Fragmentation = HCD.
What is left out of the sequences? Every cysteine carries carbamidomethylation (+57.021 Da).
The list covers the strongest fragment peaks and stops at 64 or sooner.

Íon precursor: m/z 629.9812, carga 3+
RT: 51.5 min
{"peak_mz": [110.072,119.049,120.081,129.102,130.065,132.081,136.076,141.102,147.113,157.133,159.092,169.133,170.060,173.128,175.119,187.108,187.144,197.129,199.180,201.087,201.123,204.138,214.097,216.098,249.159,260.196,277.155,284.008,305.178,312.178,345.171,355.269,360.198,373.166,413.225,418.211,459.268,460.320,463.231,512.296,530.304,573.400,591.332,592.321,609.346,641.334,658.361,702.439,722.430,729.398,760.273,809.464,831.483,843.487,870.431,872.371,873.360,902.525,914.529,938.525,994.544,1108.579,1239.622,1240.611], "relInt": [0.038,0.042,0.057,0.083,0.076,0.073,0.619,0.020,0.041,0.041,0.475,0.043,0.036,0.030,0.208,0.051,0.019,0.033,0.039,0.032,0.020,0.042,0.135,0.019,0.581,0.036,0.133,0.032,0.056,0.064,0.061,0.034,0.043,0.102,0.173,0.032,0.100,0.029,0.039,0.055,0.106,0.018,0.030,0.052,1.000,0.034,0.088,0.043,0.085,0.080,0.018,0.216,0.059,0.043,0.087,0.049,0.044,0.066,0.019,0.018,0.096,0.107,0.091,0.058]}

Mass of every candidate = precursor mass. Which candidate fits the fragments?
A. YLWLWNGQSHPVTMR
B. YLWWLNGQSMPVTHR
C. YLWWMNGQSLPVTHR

The answer is C, YLWWMNGQSLPVTHR. The matched b and y ions number 3 for A, 9 for B and 13 for C.

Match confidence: 0.99
Labelled peaks: 110.072 = immonium H, 136.076 = immonium Y, 159.092 = immonium W, 169.133 = int(PV-CO), 173.128 = int(SL-CO), 175.119 = y1, 197.129 = int(PV), 201.123 = int(SL), 216.098 = int(QS), 249.159 = a2, 277.155 = b2, 305.178 = y5^2+, 312.178 = y2, 345.171 = int(WW-CO), 373.166 = int(WW), 413.225 = y3, 463.231 = b3, 512.296 = y4, 591.332 = y5-H2O, 592.321 = y5-NH3, 609.346 = y5, 722.430 = y6, 809.464 = y7, 994.544 = y9, 1108.579 = y10, 1239.622 = y11